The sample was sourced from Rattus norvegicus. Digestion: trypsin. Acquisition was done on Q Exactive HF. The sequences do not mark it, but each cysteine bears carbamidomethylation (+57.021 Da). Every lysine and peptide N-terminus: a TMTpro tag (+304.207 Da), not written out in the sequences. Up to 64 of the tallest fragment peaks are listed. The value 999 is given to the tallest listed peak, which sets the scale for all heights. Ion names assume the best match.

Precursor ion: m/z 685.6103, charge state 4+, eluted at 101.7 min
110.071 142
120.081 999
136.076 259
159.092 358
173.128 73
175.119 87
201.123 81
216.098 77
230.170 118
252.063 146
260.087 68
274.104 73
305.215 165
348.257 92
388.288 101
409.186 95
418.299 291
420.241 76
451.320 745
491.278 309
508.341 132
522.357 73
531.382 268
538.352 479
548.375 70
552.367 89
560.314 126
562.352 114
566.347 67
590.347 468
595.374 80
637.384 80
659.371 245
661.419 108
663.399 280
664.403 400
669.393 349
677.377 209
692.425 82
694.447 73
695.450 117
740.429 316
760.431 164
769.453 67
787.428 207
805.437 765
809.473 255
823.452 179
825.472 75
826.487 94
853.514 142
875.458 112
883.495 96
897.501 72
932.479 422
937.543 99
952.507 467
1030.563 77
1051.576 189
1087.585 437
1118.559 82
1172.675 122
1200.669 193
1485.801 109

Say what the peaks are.
Imm-F 120.081; SQ internal 216.098; SAD internal 274.104; cleaved tag 305.215; b1 420.241; y1 451.320; b2 491.278; y2 538.352; a3 562.352; b3 590.347; b4-18 659.371; y3 669.393; b4 677.377; y4 740.429; b5-18 787.428; b5 805.437; y5 853.514; b6 952.507; b7 1051.576

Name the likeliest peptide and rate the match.
N[+0.9840]AVSQFVSSMSASADVLAMSK (very strong)

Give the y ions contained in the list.
y1, y2, y3, y4 and y5.

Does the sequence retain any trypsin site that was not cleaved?
No, none.

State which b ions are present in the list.
b1, b2, b3, b4, b5, b6 and b7.